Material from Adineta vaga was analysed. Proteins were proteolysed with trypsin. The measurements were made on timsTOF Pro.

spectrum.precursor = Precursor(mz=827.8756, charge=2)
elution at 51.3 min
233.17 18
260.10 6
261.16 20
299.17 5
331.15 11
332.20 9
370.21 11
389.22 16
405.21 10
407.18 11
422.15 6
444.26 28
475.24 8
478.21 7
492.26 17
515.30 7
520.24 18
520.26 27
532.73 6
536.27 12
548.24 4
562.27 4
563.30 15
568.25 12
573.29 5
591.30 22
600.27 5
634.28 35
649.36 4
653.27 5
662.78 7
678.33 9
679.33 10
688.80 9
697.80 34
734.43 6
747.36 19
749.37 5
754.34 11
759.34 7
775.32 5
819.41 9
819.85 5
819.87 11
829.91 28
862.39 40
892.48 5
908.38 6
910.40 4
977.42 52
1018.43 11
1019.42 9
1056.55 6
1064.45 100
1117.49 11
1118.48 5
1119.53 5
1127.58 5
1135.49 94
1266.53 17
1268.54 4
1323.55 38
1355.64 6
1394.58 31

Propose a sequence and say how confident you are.
FLAGMASDDLNDETR 99%

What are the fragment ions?
233.17: a(2); 260.10: internal AGM; 261.16: b(2); 331.15: internal AGMA; 332.20: b(3); 389.22: b(4); 405.21: y(3); 492.26: a(5); 520.24: y(4); 520.26: b(5); 532.73: y(9) 2+; 563.30: a(6); 568.25: y(10) 2+; 573.29: b(6)-H2O; 591.30: b(6); 634.28: y(5); 653.27: y(12)-H2O 2+; 678.33: b(7); 688.80: y(13)-H2O 2+; 697.80: y(13) 2+; 747.36: y(6); 754.34: y(14) 2+; 862.39: y(7); 908.38: b(9); 977.42: y(8); 1064.45: y(9); 1117.49: b(11)-H2O; 1118.48: b(11)-NH3; 1266.53: y(11); 1323.55: y(12); 1394.58: y(13)
Further peaks fit a co-eluting peptide: DAINDAYDKLPEYK (2+), giving 536.27: y(4); 600.27: b(6); 892.48: y(7); 1119.53: b(10); 1355.64: y(11)